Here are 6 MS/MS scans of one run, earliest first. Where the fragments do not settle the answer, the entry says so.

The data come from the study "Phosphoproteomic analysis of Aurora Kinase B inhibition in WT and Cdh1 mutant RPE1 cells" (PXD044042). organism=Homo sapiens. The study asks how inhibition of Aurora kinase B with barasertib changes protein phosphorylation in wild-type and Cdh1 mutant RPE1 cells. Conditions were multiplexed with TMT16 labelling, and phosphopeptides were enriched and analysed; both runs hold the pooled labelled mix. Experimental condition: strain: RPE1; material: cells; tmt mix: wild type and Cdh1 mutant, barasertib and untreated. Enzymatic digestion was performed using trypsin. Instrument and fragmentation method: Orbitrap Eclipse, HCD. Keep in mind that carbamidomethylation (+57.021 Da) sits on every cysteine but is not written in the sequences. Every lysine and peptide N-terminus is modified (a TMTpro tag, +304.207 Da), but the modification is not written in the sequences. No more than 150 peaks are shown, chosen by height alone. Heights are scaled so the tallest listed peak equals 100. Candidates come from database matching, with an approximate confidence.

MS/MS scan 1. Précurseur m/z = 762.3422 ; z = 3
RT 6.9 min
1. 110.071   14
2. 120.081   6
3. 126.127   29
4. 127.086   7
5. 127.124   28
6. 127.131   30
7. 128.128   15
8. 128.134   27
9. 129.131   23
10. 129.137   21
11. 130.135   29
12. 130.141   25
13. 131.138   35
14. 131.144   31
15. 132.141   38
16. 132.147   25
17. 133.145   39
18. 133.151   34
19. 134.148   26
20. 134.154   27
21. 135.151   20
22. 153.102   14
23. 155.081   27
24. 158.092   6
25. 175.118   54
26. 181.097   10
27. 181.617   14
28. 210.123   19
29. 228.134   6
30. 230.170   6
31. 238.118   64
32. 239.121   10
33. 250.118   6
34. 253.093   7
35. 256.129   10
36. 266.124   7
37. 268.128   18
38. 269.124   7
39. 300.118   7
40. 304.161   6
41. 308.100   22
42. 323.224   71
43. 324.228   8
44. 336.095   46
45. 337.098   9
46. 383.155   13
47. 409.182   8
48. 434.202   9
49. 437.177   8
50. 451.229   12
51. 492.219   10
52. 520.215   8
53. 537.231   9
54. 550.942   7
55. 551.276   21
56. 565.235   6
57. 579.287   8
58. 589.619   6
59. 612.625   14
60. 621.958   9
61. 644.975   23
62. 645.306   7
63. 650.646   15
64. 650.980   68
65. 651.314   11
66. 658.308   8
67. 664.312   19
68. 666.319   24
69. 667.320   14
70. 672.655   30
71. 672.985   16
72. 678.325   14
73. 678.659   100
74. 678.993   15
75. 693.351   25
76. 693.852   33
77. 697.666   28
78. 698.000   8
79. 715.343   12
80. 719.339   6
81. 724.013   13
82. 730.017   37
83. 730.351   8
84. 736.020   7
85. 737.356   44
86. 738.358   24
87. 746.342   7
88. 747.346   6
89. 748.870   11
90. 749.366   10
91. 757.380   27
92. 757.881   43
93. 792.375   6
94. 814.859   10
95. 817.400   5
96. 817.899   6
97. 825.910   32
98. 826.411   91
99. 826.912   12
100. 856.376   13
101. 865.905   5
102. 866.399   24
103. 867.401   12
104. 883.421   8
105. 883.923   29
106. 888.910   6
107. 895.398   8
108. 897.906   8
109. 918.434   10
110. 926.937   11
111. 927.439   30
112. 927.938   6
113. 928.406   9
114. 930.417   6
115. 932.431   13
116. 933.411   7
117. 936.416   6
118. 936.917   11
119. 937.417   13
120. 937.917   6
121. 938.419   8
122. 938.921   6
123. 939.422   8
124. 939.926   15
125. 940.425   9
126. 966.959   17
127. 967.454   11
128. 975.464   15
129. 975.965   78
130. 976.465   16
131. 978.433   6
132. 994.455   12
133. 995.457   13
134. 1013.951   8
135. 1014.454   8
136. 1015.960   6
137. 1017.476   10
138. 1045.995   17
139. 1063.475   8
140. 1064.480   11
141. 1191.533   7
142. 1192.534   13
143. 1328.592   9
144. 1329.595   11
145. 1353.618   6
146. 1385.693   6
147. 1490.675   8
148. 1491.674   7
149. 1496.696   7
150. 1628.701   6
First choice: PGT[Phospho]PSDHQSQEASQFER
Confidence: 55%
Not ruled out: PGTPS[Phospho]DHQSQEASQFER - 35%; PGTPSDHQS[Phospho]QEASQFER - 5%
Organism: Homo sapiens
Annotation (first sequence): 175.118: y(1); 737.356: b(4); 133.145: tag reporter; 132.141: tag reporter; 131.138: tag reporter; 133.151: tag reporter; 131.144: tag reporter; 127.131: tag reporter; 130.135: tag reporter; 126.127: tag reporter; 127.124: tag reporter; 128.134: tag reporter; 134.154: tag reporter; 134.148: tag reporter; 132.147: tag reporter; 130.141: tag reporter; 738.358: b(4) 13C; 866.399: y(7); 666.319: y(5); 129.131: tag reporter; 129.137: tag reporter; 135.151: tag reporter; 128.128: tag reporter; 667.320: y(5) 13C; 110.071: immonium H; 995.457: y(8) 13C; 994.455: y(8); 867.401: y(7) 13C; 451.229: y(3); 1329.595: y(11)-H2O 13C; 434.202: y(3)-NH3; 1328.592: y(11)-H2O; 579.287: y(4); 1063.475: y(9)-H2O; 1191.533: y(10)-H2O; 304.161: y(2); 120.081: immonium F; 1628.701: y(14)-NH3; 158.092: y(1)-NH3; 719.339: b(4)-H2O

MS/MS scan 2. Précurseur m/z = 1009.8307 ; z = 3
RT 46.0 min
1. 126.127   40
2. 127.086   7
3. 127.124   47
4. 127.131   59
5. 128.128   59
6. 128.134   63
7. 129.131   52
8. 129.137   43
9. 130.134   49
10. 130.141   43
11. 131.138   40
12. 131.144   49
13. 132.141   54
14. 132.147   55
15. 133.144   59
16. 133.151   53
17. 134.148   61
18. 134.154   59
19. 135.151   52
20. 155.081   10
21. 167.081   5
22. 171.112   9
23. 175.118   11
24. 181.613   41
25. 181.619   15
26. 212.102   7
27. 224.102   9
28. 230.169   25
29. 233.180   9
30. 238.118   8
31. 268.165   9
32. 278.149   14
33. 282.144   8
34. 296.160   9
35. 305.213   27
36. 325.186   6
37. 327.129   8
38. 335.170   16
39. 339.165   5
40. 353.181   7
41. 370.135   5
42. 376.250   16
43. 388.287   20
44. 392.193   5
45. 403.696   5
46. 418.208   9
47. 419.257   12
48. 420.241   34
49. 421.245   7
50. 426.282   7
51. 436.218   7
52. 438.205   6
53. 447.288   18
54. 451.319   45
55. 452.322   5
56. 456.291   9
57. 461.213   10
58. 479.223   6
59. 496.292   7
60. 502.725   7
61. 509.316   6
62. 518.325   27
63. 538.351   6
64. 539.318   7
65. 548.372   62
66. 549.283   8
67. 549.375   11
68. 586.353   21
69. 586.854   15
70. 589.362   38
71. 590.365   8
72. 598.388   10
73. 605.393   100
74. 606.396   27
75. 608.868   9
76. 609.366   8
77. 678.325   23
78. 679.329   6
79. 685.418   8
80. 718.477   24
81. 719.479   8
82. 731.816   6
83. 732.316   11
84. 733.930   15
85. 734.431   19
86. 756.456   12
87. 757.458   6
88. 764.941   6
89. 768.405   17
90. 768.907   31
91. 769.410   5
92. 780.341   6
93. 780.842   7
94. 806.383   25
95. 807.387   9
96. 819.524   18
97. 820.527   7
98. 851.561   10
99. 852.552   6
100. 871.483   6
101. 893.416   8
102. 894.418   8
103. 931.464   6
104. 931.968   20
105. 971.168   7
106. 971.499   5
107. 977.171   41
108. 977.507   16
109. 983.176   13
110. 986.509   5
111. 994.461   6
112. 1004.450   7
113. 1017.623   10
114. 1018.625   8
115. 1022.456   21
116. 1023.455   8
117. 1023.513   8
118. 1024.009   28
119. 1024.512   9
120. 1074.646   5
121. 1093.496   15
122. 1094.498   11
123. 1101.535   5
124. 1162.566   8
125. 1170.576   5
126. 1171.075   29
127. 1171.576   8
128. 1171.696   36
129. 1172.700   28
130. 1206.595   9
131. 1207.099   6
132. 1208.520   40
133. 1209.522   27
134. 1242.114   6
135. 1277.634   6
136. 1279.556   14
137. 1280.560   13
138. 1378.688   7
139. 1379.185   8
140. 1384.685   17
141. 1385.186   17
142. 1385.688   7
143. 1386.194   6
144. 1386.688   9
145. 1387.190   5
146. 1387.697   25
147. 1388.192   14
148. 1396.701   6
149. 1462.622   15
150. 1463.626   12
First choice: DEEQSEADAGS[Phospho]GPPTPGPTTLGPK selected as M+1
Confidence: 90%
PTMs: phosphorylation on S11
Matched intensity: 65%
Organism: Homo sapiens
Annotation: 605.393: y(3); 128.134: tag reporter; 548.372: y(2); 134.148: tag reporter; 128.128: tag reporter; 134.154: tag reporter; 133.144: tag reporter; 127.131: tag reporter; 132.147: tag reporter; 132.141: tag reporter; 133.151: tag reporter; 129.131: tag reporter; 135.151: tag reporter; 131.144: tag reporter; 130.134: tag reporter; 127.124: tag reporter; 451.319: y(1); 129.137: tag reporter; 130.141: tag reporter; 126.127: tag reporter; 1208.520: b(8); 131.138: tag reporter; 1171.696: y(9); 420.241: b(1); 1172.700: y(9) 13C; 305.213: cleaved tag; 606.396: y(3) 13C; 1209.522: b(8) 13C; 806.383: b(4); 718.477: y(4); 678.325: b(3); 586.353: y(9)^2; 1022.456: b(6); 734.431: y(12)^2 13C; 819.524: y(5); 1462.622: b(12)-H3PO4; 1093.496: b(7); 586.854: y(9)^2 13C; 733.930: y(12)^2; 1279.556: b(9); 278.149: internal PPT-H2O; 1280.560: b(9) 13C; 1463.626: b(12)-H3PO4 13C; 549.375: y(2) 13C; 1094.498: b(7) 13C; 1017.623: y(7); 296.160: internal PPT; 807.387: b(4) 13C; 268.165: internal LGP; 893.416: b(5); 549.283: b(2); 1018.625: y(7) 13C; 1023.455: b(6) 13C; 719.479: y(4) 13C; 894.418: b(5) 13C; 421.245: b(1) 13C; 820.527: y(5) 13C; 353.181: internal GPPT; 1004.450: b(6)-H2O; 679.329: b(3) 13C; 509.316: y(7)^2; 994.461: a(6); 1074.646: y(8); 452.322: y(1) 13C

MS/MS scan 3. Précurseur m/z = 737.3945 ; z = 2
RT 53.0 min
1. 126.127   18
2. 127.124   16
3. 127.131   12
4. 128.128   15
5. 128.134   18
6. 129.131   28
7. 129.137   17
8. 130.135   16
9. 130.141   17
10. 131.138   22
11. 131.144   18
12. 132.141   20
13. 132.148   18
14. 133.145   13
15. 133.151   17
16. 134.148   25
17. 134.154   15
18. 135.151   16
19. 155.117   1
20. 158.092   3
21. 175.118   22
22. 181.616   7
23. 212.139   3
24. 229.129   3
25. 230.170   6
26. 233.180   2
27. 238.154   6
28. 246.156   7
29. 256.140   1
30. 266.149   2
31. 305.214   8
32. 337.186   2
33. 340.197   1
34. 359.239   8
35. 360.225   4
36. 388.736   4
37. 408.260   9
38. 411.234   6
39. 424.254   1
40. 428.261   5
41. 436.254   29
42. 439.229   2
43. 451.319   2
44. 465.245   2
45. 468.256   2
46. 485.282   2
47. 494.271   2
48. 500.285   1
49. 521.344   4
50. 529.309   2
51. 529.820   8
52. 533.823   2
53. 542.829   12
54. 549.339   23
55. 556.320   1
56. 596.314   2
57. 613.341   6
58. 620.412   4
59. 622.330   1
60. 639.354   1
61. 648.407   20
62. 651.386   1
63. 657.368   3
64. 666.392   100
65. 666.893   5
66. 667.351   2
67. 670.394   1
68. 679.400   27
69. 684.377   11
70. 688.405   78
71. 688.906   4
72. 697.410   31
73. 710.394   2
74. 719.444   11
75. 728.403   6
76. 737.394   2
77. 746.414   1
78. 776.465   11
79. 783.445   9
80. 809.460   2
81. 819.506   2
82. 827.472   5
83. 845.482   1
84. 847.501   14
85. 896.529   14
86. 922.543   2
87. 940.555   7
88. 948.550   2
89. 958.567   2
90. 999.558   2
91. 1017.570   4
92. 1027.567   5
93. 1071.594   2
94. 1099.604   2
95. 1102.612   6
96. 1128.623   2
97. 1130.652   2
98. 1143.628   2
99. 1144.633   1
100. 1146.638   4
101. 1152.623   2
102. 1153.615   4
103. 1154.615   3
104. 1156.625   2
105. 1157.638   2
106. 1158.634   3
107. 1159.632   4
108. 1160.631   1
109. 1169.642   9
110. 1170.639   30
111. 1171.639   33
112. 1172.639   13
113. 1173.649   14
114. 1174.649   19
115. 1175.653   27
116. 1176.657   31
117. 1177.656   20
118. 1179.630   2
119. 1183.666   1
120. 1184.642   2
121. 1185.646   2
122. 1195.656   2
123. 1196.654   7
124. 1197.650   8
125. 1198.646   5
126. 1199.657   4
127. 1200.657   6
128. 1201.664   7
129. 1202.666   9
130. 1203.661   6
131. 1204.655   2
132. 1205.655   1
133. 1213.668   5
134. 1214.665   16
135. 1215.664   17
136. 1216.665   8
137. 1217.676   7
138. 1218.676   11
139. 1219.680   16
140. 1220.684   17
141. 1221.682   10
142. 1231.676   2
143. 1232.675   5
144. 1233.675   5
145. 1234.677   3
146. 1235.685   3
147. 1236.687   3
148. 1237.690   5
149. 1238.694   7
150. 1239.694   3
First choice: MLVAGATS[Phospho]IAR
Confidence: 99%
PTMs: phosphorylation on S8
Precursor mass error: -0.2 ppm
Matched intensity: 45%
Organism: Homo sapiens
Annotation: 688.405: p-H3PO4^2; 436.254: b(1); 129.131: tag reporter; 134.148: tag reporter; 549.339: b(2); 175.118: y(1); 131.138: tag reporter; 648.407: b(3); 132.141: tag reporter; 132.148: tag reporter; 128.134: tag reporter; 126.127: tag reporter; 131.144: tag reporter; 129.137: tag reporter; 133.151: tag reporter; 130.141: tag reporter; 135.151: tag reporter; 127.124: tag reporter; 130.135: tag reporter; 134.154: tag reporter; 128.128: tag reporter; 847.501: b(6); 133.145: tag reporter; 127.131: tag reporter; 776.465: b(5); 719.444: b(4); 408.260: a(1); 359.239: y(3); 305.214: cleaved tag; 246.156: y(2); 940.555: y(10)-H3PO4; 827.472: y(9)-H3PO4; 428.261: y(4)-H3PO4; 1017.570: b(8)-H3PO4; 521.344: a(2); 688.906: p-H3PO4^2 13C; 620.412: a(3); 657.368: y(7)-H3PO4; 158.092: y(1)-NH3; 229.129: y(2)-NH3; 529.309: y(5)-H3PO4; 819.506: a(6); 1130.652: b(9)-H3PO4; 948.550: b(7); 737.394: p^2

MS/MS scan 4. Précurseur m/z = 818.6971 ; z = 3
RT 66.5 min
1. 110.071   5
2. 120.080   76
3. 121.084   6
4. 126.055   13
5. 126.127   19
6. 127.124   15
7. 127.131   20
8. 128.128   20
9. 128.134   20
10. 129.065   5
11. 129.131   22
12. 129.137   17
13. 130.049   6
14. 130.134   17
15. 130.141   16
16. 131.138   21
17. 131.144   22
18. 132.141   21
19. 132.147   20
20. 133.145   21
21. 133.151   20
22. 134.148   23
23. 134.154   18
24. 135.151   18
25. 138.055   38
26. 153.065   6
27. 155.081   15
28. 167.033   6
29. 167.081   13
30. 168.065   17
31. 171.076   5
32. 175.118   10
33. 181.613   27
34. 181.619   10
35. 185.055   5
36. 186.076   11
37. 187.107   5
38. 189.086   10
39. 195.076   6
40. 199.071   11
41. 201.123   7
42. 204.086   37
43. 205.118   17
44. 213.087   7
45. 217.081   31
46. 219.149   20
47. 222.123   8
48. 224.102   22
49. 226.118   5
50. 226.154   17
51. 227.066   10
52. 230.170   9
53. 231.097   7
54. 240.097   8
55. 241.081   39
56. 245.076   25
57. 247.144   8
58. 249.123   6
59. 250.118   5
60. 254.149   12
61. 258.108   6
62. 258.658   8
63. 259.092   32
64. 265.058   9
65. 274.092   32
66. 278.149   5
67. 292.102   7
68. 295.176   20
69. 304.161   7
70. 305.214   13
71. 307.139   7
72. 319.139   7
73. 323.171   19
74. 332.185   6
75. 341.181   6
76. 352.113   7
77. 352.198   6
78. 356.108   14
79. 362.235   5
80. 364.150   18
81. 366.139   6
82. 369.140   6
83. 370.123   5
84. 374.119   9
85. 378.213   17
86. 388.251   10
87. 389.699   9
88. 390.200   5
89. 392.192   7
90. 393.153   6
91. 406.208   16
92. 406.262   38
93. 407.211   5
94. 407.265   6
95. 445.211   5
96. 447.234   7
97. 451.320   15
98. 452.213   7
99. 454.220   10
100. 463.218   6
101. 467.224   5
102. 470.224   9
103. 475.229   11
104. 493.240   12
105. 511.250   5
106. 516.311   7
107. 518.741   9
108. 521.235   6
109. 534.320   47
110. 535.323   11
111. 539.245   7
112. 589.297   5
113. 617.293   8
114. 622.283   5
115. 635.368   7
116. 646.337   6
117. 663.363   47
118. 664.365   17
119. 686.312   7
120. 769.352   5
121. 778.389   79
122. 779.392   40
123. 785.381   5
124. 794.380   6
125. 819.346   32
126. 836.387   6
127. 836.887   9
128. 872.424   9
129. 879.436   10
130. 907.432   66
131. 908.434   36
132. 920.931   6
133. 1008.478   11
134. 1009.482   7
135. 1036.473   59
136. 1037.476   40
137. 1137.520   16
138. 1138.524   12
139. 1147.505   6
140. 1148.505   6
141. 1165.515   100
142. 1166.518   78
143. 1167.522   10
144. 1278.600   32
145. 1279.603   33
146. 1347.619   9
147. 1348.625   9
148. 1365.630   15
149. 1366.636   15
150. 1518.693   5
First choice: TQEDEEEISTS[Phospho]PGVSEFVS
Confidence: 75%
Not ruled out: TQEDEEEISTSPGVS[Phospho]EFVS - 20%
Organism: Homo sapiens
Annotation (first sequence): 1165.515: b(7); 778.389: b(4); 1166.518: b(7) 13C; 120.080: immonium F; 907.432: b(5); 1036.473: b(6); 534.320: b(2); 663.363: b(3); 1037.476: b(6) 13C; 779.392: b(4) 13C; 406.262: b(1); 908.434: b(5) 13C; 1279.603: b(8) 13C; 1278.600: b(8); 134.148: tag reporter; 131.144: tag reporter; 129.131: tag reporter; 133.145: tag reporter; 132.141: tag reporter; 131.138: tag reporter; 128.134: tag reporter; 128.128: tag reporter; 133.151: tag reporter; 127.131: tag reporter; 132.147: tag reporter; 126.127: tag reporter; 134.154: tag reporter; 135.151: tag reporter; 364.150: internal SEF; 130.134: tag reporter; 664.365: b(3) 13C; 129.137: tag reporter; 205.118: y(2); 130.141: tag reporter; 1137.520: a(7); 1366.636: b(9) 13C; 1365.630: b(9); 127.124: tag reporter; 356.108: internal EDE-H2O; 305.214: cleaved tag; 1138.524: a(7) 13C; 254.149: internal PGV; 1008.478: a(6); 535.323: b(2) 13C; 1167.522: b(7) 13C2; 879.436: a(5); 374.119: internal EDE; 470.224: internal PGVSE; 1348.625: b(9)-H2O 13C; 1347.619: b(9)-H2O; 617.293: internal PGVSEF; 1009.482: a(6) 13C; 635.368: a(3); 516.311: b(2)-H2O; 341.181: internal PGVS; 646.337: b(3)-NH3; 121.084: immonium F 13C; 1148.505: b(7)-H2O 13C; 1147.505: b(7)-H2O; 407.265: b(1) 13C; 463.218: y(4)-H2O; 187.107: y(2)-H2O

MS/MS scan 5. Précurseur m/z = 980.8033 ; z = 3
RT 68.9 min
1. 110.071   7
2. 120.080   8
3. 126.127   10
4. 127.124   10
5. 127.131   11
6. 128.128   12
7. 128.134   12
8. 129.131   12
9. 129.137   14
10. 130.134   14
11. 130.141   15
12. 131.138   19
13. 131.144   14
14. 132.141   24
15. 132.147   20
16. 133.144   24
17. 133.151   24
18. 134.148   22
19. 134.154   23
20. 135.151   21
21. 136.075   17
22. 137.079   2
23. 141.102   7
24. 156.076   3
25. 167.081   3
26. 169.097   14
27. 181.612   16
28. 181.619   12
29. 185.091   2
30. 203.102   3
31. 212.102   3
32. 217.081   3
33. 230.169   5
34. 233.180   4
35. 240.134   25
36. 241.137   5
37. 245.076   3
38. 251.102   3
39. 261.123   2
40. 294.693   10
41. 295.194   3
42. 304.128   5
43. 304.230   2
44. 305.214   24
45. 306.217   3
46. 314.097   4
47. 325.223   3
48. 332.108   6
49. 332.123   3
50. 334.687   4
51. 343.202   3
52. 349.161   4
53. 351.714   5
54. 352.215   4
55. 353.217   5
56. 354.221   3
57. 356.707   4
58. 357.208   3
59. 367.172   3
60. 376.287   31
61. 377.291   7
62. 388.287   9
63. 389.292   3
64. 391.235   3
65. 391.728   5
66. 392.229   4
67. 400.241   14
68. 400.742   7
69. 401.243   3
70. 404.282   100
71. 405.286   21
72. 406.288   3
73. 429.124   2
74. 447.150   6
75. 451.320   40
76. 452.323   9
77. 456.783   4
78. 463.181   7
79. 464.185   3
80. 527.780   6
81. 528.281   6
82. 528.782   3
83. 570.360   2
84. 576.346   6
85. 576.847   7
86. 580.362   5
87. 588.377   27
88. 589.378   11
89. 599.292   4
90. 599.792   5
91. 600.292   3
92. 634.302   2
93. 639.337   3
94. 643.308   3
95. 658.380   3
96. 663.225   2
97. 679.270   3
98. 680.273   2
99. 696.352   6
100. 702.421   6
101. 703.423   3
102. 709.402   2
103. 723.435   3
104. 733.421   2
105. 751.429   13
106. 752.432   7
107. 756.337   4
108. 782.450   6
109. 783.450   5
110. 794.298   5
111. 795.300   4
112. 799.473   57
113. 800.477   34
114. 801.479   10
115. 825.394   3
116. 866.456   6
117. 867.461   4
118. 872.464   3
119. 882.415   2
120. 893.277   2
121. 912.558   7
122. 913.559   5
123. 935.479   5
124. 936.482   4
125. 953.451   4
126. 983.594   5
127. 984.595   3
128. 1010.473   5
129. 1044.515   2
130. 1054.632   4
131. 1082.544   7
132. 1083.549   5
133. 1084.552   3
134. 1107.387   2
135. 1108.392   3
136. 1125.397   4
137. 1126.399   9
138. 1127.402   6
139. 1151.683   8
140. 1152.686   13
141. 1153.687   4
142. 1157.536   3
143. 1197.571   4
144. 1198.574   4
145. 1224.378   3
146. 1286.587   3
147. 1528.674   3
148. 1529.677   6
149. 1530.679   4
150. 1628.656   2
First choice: VPSYDS[Phospho]FDSEDYPAALPNHK
Confidence: 98%
PTMs: phosphorylation on S6
Precursor mass error: +0.2 ppm
Matched intensity: 78%
Organism: Homo sapiens
Annotation: 404.282: b(1); 799.473: y(4); 451.320: y(1); 800.477: y(4) 13C; 376.287: a(1); 240.134: internal PAA; 132.141: tag reporter; 133.144: tag reporter; 133.151: tag reporter; 305.214: cleaved tag; 134.154: tag reporter; 134.148: tag reporter; 135.151: tag reporter; 405.286: b(1) 13C; 132.147: tag reporter; 131.138: tag reporter; 136.075: immonium Y; 130.141: tag reporter; 400.241: y(4)^2; 131.144: tag reporter; 129.137: tag reporter; 169.097: internal PA; 130.134: tag reporter; 751.429: b(4); 128.128: tag reporter; 128.134: tag reporter; 129.131: tag reporter; 127.131: tag reporter; 126.127: tag reporter; 127.124: tag reporter; 294.693: y(2)^2; 801.479: y(4) 13C2; 452.323: y(1) 13C; 120.080: immonium F; 1151.683: y(8); 141.102: internal PA-CO; 576.847: y(8)^2 13C; 400.742: y(4)^2 13C; 912.558: y(5); 463.181: internal PSYD; 752.432: b(4) 13C; 377.291: a(1) 13C; 1082.544: b(7)-H3PO4; 110.071: immonium H; 332.108: internal DSE; 1529.677: b(11)-H3PO4 13C; 702.421: y(3); 576.346: y(8)^2; 782.450: y(4)-NH3; 866.456: b(5); 913.559: y(5) 13C; 935.479: b(6)-H3PO4; 391.728: y(4)-NH3^2; 1083.549: b(7)-H3PO4 13C; 351.714: y(3)^2; 783.450: y(4)-NH3 13C; 241.137: internal PAA 13C; 353.217: internal PAAL; 983.594: y(6); 936.482: b(6)-H3PO4 13C; 1197.571: b(8)-H3PO4; 1198.574: b(8)-H3PO4 13C; 1530.679: b(11)-H3PO4 13C2; 392.229: y(4)-NH3^2 13C; 349.161: internal PNH; 1054.632: y(7); 867.461: b(5) 13C; 352.215: y(3)^2 13C; 314.097: internal DSE-H2O; 456.783: y(5)^2; 984.595: y(6) 13C; 306.217: cleaved tag 13C; 406.288: b(1) 13C2; 723.435: a(4); 1528.674: b(11)-H3PO4; 167.081: internal PS-H2O; 401.243: y(4)^2 13C2; 703.423: y(3) 13C; 212.102: internal PN; 295.194: y(2)^2 13C; 251.102: internal SY; 464.185: internal PSYD 13C; 343.202: y(3)-NH3^2; 245.076: internal ED; 217.081: internal SE; 1084.552: b(7)-H3PO4 13C2; 261.123: internal YP; 570.360: b(3)-H2O; 137.079: immonium Y 13C; 733.421: b(4)-H2O; 185.091: internal PS

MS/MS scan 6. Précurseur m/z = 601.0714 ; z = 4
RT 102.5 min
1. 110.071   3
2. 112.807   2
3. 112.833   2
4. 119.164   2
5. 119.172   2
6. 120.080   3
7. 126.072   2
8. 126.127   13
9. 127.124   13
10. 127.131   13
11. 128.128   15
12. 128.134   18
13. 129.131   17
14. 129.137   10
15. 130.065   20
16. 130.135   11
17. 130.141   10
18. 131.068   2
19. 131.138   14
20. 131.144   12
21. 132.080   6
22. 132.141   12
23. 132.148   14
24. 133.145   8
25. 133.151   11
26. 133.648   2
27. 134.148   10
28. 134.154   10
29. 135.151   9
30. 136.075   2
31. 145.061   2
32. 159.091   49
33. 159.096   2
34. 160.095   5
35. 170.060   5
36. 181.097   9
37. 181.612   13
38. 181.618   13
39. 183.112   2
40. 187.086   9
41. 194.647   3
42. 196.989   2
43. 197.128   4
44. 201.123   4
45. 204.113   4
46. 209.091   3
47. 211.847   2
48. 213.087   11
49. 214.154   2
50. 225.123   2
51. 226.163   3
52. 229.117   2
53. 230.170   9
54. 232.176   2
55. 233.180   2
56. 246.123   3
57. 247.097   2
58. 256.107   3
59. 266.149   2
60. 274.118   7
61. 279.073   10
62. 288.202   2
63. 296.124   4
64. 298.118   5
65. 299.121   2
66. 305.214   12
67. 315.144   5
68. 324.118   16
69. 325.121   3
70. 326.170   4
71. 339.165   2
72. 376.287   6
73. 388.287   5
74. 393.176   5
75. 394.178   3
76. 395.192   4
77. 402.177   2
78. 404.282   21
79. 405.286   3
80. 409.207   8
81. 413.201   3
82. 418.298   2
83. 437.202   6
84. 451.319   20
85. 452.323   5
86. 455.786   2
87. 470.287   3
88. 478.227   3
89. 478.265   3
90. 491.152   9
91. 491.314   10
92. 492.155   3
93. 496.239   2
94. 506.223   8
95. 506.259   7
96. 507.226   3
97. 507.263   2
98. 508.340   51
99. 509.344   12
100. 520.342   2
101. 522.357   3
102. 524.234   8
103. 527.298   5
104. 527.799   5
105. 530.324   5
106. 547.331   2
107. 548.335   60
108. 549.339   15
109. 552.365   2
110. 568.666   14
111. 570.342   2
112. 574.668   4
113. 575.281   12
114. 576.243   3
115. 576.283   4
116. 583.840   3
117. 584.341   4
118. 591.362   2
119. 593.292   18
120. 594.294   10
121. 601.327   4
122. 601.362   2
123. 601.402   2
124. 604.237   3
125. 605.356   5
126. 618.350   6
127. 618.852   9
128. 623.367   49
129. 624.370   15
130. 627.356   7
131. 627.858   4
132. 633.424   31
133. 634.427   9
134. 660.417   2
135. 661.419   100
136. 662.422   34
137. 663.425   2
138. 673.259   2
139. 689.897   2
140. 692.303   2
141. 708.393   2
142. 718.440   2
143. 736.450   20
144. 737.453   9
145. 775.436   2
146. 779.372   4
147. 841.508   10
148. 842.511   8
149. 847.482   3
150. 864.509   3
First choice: VSGLPT[Phospho]PDLSWQLDGK
Confidence: 98%
PTMs: phosphorylation on T6
Precursor mass error: -0.9 ppm
Matched intensity: 69%
Organism: Homo sapiens
Annotation: 661.419: b(4); 548.335: b(3); 508.340: y(2); 623.367: y(3); 159.091: immonium W; 662.422: b(4) 13C; 633.424: a(4); 404.282: b(1); 736.450: y(4); 451.319: y(1); 128.134: tag reporter; 129.131: tag reporter; 624.370: y(3) 13C; 549.339: b(3) 13C; 128.128: tag reporter; 131.138: tag reporter; 132.148: tag reporter; 127.124: tag reporter; 127.131: tag reporter; 126.127: tag reporter; 131.144: tag reporter; 305.214: cleaved tag; 509.344: y(2) 13C; 132.141: tag reporter; 130.135: tag reporter; 133.151: tag reporter; 213.087: internal PD; 129.137: tag reporter; 841.508: b(6)-H3PO4; 134.154: tag reporter; 134.148: tag reporter; 491.314: b(2); 130.141: tag reporter; 279.073: internal PT[Phospho]; 491.152: internal PT[Phospho]PD; 135.151: tag reporter; 634.427: a(4) 13C; 737.453: y(4) 13C; 842.511: b(6)-H3PO4 13C; 133.145: tag reporter; 274.118: internal SW; 376.287: a(1); 315.144: internal WQ; 605.356: y(3)-H2O; 530.324: b(3)-H2O; 452.323: y(1) 13C; 160.095: immonium W 13C; 326.170: internal PDL; 201.123: internal LS; 847.482: y(5)-NH3; 256.107: internal SW-H2O; 492.155: internal PT[Phospho]PD 13C; 246.123: internal SW-CO; 405.286: b(1) 13C; 226.163: y(1)^2; 864.509: y(5); 604.237: internal PT[Phospho]PDL; 413.201: internal PDLS; 520.342: a(3); 229.117: internal DL; 663.425: b(4) 13C2; 402.177: internal SWQ; 718.440: y(4)-H2O; 145.061: internal SG; 183.112: internal LS-H2O